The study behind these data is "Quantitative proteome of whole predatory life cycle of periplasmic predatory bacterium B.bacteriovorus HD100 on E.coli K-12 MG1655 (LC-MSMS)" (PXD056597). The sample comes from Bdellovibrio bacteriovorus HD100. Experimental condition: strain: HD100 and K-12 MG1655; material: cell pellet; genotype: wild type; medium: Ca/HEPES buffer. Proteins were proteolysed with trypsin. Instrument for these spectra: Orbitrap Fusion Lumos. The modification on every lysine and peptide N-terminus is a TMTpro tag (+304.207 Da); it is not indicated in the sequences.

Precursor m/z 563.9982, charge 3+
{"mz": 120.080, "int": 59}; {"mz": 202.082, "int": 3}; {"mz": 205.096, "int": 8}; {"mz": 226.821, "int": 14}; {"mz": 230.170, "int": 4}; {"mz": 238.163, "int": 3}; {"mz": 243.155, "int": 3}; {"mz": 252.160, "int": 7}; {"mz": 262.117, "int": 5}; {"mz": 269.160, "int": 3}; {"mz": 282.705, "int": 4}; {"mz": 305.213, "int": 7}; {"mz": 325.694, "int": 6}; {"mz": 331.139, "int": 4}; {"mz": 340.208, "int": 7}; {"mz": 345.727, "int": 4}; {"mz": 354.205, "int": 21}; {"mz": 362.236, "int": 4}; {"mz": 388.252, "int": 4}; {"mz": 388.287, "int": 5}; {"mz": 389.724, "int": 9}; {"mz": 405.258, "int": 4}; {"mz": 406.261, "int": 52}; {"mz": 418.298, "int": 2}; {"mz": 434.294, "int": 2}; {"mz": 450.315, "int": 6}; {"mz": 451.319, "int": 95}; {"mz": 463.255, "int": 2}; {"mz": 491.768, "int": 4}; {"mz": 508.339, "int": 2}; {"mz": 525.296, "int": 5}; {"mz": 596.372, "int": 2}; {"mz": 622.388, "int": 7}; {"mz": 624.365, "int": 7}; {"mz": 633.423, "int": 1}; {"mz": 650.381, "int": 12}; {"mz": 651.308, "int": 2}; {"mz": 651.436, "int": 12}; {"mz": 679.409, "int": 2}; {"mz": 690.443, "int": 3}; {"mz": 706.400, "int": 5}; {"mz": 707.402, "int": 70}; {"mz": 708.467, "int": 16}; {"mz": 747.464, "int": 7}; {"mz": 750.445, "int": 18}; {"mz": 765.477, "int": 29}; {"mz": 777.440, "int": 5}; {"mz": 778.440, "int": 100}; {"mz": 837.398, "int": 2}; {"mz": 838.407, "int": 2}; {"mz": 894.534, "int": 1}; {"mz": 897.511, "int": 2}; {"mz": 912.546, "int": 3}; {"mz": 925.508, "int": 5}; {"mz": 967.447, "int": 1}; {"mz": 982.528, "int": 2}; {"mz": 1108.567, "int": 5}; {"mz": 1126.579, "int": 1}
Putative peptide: TPFGAFGGSLK
How sure: 99%
Modifications: only the fixed ones
Elemental formula: C67[13C]14H126N14[15N]4O20
Calculated mass: 1688.9747 Da
Precursor mass error: -1.1 ppm
Share of listed intensity explained: 77%
From protein: AtoB protein (atoB, Q6MQQ6)
Taxon: Bdellovibrio bacteriovorus
Annotation:
{"mz": 120.080, "int": 59} "F immonium"; {"mz": 202.082, "int": 3} "internal GGS"; {"mz": 205.096, "int": 8} "internal FG"; {"mz": 226.821, "int": 14} "unknown"; {"mz": 230.170, "int": 4} "unknown"; {"mz": 238.163, "int": 3} "unknown"; {"mz": 243.155, "int": 3} "unknown"; {"mz": 252.160, "int": 7} "unknown"; {"mz": 262.117, "int": 5} "internal FGG"; {"mz": 269.160, "int": 3} "unknown"; {"mz": 282.705, "int": 4} "y2^2"; {"mz": 305.213, "int": 7} "intact tag"; {"mz": 325.694, "int": 6} "unknown"; {"mz": 331.139, "int": 4} "unknown"; {"mz": 340.208, "int": 7} "unknown"; {"mz": 345.727, "int": 4} "y4-H2O^2"; {"mz": 354.205, "int": 21} "unknown"; {"mz": 362.236, "int": 4} "unknown"; {"mz": 388.252, "int": 4} "unknown"; {"mz": 388.287, "int": 5} "unknown"; {"mz": 389.724, "int": 9} "unknown"; {"mz": 405.258, "int": 4} "unknown"; {"mz": 406.261, "int": 52} "b1"; {"mz": 418.298, "int": 2} "unknown"; {"mz": 434.294, "int": 2} "y1-NH3"; {"mz": 450.315, "int": 6} "unknown"; {"mz": 451.319, "int": 95} "y1"; {"mz": 463.255, "int": 2} "unknown"; {"mz": 491.768, "int": 4} "unknown"; {"mz": 508.339, "int": 2} "unknown"; {"mz": 525.296, "int": 5} "unknown"; {"mz": 596.372, "int": 2} "unknown"; {"mz": 622.388, "int": 7} "a3"; {"mz": 624.365, "int": 7} "unknown"; {"mz": 633.423, "int": 1} "y3-H2O"; {"mz": 650.381, "int": 12} "b3"; {"mz": 651.308, "int": 2} "unknown"; {"mz": 651.436, "int": 12} "y3"; {"mz": 679.409, "int": 2} "a4"; {"mz": 690.443, "int": 3} "y4-H2O"; {"mz": 706.400, "int": 5} "unknown"; {"mz": 707.402, "int": 70} "b4"; {"mz": 708.467, "int": 16} "unknown"; {"mz": 747.464, "int": 7} "y5-H2O"; {"mz": 750.445, "int": 18} "a5"; {"mz": 765.477, "int": 29} "y5"; {"mz": 777.440, "int": 5} "unknown"; {"mz": 778.440, "int": 100} "b5"; {"mz": 837.398, "int": 2} "unknown"; {"mz": 838.407, "int": 2} "unknown"; {"mz": 894.534, "int": 1} "y6-H2O"; {"mz": 897.511, "int": 2} "a6"; {"mz": 912.546, "int": 3} "y6"; {"mz": 925.508, "int": 5} "b6"; {"mz": 967.447, "int": 1} "unknown"; {"mz": 982.528, "int": 2} "b7"; {"mz": 1108.567, "int": 5} "b9-H2O"; {"mz": 1126.579, "int": 1} "b9"